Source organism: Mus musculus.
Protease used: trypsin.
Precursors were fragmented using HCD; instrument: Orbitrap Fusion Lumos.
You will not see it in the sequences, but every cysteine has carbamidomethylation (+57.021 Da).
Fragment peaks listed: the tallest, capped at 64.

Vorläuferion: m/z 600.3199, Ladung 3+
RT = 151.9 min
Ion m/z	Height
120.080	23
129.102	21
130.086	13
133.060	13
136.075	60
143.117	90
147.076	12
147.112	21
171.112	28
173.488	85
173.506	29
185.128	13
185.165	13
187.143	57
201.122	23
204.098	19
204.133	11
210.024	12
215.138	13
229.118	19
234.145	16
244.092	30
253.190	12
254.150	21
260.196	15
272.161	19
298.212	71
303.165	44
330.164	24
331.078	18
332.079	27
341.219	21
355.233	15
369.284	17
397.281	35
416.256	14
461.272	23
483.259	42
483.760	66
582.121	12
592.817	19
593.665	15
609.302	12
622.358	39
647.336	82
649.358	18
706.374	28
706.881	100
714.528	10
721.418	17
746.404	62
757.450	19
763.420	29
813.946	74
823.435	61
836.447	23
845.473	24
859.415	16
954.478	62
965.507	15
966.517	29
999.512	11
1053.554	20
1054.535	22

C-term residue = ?
Lysine, i.e. K.

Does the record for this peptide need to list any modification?
No modifications to list.

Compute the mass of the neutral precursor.
With 1.00728 as the proton mass, (m/z − 1.00728) × 3 = 1797.938 Da.

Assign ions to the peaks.
y1 +K 147.112 | y2 +G 204.133 | y5 +SGL 461.272 | y7 +GE 647.336 | y8 +V 746.404 | y9 +V 845.473 | b5 609.302 | b7 +TL 823.435 | b8 +M 954.478 | y1-H2O 129.102 | y1-NH3 130.086 | imm F 120.080

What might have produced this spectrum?
KGFEFTLMVVGESGLGK
Probability: 99%

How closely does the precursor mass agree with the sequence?
theoretical_mz=600.3184; error=+2.4 ppm.

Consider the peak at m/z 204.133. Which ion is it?
m/z 204.133, ion y2, the last 2 residues (GK), charge 1+.